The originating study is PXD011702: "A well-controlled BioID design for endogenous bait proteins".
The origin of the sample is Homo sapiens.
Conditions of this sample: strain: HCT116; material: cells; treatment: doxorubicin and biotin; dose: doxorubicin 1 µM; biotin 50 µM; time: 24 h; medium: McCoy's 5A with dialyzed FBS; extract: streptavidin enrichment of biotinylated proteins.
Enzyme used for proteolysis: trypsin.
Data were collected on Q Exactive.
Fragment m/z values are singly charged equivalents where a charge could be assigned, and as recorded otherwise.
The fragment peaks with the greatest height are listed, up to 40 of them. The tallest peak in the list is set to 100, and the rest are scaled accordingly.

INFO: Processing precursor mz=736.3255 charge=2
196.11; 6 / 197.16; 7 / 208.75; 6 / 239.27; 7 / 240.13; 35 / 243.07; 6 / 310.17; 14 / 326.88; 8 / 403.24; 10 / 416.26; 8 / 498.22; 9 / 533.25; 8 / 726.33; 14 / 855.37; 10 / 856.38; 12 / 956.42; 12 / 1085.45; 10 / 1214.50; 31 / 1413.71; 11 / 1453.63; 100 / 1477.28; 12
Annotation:
* 240.13 = b2-18
* 1214.50 = y10
* 726.33 = y6
* 310.17 = y2
* 956.42 = y8
* 855.37 = y7
* 1085.45 = y9
* 498.22 = b4-18
Possible peptides:
* EKEETEGETEYK (confidence 99%)
Mods: none; Formula: C61H94N14O28; Monoisotopic mass: 1470.6362 Da; Precursor neutral mass: 1470.636 Da